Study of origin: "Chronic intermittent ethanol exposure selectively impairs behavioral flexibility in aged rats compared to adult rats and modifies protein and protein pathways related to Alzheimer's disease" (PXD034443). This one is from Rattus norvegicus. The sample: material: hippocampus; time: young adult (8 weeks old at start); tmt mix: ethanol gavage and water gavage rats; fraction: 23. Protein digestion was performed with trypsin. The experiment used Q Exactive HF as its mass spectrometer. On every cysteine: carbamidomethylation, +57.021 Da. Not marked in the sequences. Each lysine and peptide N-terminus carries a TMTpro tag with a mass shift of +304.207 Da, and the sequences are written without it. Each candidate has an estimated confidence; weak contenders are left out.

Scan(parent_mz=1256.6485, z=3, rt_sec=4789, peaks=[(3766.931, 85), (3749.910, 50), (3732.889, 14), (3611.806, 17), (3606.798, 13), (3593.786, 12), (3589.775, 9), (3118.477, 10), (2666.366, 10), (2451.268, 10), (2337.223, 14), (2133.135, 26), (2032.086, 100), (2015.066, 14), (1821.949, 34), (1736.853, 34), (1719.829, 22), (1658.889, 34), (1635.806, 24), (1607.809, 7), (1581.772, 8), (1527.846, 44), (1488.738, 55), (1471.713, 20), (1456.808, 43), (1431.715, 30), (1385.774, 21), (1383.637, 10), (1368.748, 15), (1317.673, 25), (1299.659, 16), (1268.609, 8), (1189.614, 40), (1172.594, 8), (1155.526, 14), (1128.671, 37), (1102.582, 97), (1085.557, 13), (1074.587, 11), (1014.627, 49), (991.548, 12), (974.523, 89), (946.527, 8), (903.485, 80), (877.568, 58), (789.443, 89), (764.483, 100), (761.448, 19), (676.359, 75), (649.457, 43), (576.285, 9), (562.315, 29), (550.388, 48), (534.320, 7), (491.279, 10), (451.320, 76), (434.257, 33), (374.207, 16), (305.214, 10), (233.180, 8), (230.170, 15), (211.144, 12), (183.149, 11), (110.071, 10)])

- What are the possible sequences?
  #1 EGANINAQSQNGFTPLYMAAQENHIDVVK (near certain)

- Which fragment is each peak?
  - y(4), 764.483
- y(15), 2032.086
- b(8), 1102.582
- b(7), 974.523
- b(5), 789.443
- b(6), 903.485
- y(1), 451.320
- b(4), 676.359
- y(5), 877.568
- b(12), 1488.738
- y(6), 1014.627
- y(2), 550.388
- y(11), 1527.846
- y(3), 649.457
- y(10), 1456.808
- b(9), 1189.614
- y(7), 1128.671
- y(12), 1658.889
- b(14), 1736.853
- y(13), 1821.949
- b(1), 434.257
- b(11), 1431.715
- b(3), 562.315
- y(16), 2133.135
- b(10), 1317.673
- b(13), 1635.806
- b(14)-17, 1719.829
- y(9), 1385.774
- b(12)-17, 1471.713
- a(5), 761.448
- internal PLY, 374.207
- b(10)-18, 1299.659
- y(9)-17, 1368.748
- y(18), 2337.223
- y(15)-17, 2015.066
- b(8)-17, 1085.557
- internal PL, 211.144
- a(8), 1074.587
- internal PL-28, 183.149
- y(19), 2451.268
- cleaved tag, 305.214
- y(21), 2666.366
- immonium H, 110.071
- b(2), 491.279
- internal PLYMA, 576.285
- b(9)-17, 1172.594
- a(7), 946.527
- a(13), 1607.809
- a(3), 534.320

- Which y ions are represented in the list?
  y1, y2, y3, y4, y5, y6, y7, y9, y10, y11, y12, y13, y15, y16, y18, y19 and y21.

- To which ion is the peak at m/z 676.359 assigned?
  m/z 676.359 = b(4); the first 4 residues (EGAN), charge 1+.

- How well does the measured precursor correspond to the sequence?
  Error +0.1 ppm vs. calculated m/z 1256.6484.